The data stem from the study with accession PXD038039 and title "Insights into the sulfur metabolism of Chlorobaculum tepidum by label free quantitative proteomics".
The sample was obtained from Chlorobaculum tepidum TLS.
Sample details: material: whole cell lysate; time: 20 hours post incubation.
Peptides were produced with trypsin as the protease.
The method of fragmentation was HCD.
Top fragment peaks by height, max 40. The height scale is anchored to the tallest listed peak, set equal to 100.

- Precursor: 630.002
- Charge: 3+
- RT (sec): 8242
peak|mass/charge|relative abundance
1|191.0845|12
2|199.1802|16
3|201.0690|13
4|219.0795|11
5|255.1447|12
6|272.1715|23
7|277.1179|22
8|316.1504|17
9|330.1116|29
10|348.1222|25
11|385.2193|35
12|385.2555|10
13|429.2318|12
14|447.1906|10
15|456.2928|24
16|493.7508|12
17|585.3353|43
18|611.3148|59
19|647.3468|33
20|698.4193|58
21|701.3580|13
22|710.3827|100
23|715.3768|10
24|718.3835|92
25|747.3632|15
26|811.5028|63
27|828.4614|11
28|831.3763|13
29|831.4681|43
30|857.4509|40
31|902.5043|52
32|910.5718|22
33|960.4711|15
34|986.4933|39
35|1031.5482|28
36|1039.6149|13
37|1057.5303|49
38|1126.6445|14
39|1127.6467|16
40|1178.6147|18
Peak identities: 647.35 (y5+); 718.38 (y6+); 831.47 (y7+); 902.50 (y8+); 1031.55 (y9+); 1178.61 (y10+); 385.22 (b3+); 611.31 (b5+); 710.38 (b6+); 857.45 (b7+); 429.23 (b7++); 986.49 (b8+); 493.75 (b8++); 1057.53 (b9+); 701.36 (y6-NH3+); 277.12 (internal FE)
Sequences that fit:
1. RLDPEVFEAIANETKR | near certain, 99%
Intensity explained: 57%
Bonds covered: 8 of 15
Neutral mass: 1886.984 Da
Stretches of unproven order: R1-D3, P4-E5, N12-R16